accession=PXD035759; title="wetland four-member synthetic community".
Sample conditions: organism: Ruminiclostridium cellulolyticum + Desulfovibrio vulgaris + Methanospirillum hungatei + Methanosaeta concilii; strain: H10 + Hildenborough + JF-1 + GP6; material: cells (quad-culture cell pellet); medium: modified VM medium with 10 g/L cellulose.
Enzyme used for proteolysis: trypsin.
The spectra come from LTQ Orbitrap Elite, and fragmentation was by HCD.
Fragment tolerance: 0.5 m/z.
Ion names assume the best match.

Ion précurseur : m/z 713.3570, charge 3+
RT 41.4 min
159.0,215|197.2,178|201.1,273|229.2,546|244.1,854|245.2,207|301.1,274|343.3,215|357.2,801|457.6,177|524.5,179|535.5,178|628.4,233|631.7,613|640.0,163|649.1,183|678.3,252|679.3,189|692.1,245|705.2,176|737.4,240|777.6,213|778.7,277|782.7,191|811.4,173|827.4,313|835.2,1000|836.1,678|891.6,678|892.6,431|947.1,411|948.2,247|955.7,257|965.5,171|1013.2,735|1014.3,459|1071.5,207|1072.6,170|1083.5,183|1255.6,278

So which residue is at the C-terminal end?
K, lysine.

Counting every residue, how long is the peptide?
Peptide length = 18 residues.

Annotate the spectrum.
835.2 y14++, 244.1 y2+, 357.2 b3+, 1013.2 y17++, 891.6 y15++, 229.2 b2+, 1255.6 y10+, 201.1 a2+, 955.7 y16++, 737.4 y6+, 628.4 y10++ or a6+, 159.0 imm(W), 777.6 y13++

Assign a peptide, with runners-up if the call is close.
IDQIDANINAWM[+15.9949]TTYKPK [very high, 99%]

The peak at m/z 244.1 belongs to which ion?
The m/z 244.1 peak is y2+, meaning the last 2 residues (PK), charge 1+.